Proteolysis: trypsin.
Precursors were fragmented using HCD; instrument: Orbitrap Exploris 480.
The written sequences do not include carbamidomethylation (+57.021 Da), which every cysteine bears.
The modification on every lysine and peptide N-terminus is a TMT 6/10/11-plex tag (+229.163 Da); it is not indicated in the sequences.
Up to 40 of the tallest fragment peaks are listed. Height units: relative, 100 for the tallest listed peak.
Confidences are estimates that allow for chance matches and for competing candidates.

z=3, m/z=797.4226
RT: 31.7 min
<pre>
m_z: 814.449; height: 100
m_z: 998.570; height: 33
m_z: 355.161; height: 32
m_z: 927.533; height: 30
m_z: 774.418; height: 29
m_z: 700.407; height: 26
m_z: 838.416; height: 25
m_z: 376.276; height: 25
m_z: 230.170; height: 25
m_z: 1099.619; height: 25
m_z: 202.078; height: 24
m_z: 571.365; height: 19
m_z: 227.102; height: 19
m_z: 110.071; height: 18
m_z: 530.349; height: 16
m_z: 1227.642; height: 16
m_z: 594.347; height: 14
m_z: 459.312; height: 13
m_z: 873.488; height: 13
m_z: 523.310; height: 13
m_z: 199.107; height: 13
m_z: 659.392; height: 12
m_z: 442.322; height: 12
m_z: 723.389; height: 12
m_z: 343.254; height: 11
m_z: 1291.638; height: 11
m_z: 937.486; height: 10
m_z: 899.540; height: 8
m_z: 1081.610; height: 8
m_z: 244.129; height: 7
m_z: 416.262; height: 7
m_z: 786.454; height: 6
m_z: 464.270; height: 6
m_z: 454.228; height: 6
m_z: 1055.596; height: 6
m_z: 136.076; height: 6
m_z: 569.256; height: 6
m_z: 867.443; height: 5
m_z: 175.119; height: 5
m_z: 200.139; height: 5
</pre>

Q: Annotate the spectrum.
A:
y1 376.28
y2 523.31
y3 594.35
y4 723.39
y5 838.42
y6 937.49
y9 1291.64
b1 343.25
b2 442.32
b3 571.37
b4 700.41
b5 814.45
b6 927.53
b7 998.57
b8 1099.62
y2-CH4SO 459.31
y3-CH4SO 530.35
y4-CH4SO 659.39
y5-CH4SO 774.42
y6-CH4SO 873.49
y9-CH4SO 1227.64
b8-H2O 1081.61
a5 786.45
a6 899.54
internal TP 199.11
internal PE 227.10
internal PEQ 355.16
internal PEQV 454.23
internal PEQVD 569.26
whole tag 230.17

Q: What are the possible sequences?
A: IVEENIATPEQVDEAM(+15.99)K (confidence 0.99)

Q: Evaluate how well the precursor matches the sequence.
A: A theoretical m/z of 797.4224 puts the error at +0.3 ppm.

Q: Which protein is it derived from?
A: 3-hydroxybutyryl-CoA dehydrogenase (EU348_20055, A0A411DSK1, Chryseobacterium indologenes), residues 201 to 217; it is shared, with other genes numbering 1.

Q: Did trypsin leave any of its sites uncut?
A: None.

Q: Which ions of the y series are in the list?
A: y1, y2, y3, y4, y5, y6 and y9.